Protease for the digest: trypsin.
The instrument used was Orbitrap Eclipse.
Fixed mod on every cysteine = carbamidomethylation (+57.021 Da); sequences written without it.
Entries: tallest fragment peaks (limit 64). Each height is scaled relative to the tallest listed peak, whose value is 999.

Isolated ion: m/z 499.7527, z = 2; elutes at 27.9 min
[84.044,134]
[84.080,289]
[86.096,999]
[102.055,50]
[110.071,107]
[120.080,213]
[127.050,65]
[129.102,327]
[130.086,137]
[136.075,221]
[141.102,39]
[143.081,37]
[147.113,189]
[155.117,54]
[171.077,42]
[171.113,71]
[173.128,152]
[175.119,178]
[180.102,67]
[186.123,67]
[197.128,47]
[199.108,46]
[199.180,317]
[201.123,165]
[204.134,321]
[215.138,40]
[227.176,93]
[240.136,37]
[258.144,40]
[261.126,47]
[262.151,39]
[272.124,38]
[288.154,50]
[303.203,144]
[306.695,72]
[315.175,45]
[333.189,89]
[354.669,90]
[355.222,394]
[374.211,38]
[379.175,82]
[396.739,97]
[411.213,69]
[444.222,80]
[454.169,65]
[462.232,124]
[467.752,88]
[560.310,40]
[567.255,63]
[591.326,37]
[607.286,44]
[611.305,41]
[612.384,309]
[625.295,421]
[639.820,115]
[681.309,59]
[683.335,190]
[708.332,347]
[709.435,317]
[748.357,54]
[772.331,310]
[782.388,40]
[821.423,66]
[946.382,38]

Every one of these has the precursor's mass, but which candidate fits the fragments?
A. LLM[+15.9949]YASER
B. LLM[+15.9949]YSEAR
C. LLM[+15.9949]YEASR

Option C: LLM[+15.9949]YEASR.

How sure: very high, 99%
Matched peaks: 84.044 (Imm-E-18); 86.096 (Imm-L/I); 102.055 (Imm-E); 136.075 (Imm-Y); 175.119 (y1); 199.180 (a2); 227.176 (b2); 262.151 (y2); 315.175 (y3-18); 333.189 (y3); 374.211 (b3); 444.222 (y4-18); 462.232 (y4); 467.752 (p-64^2); 607.286 (y5-18); 625.295 (y5); 708.332 (y6-64); 772.331 (y6)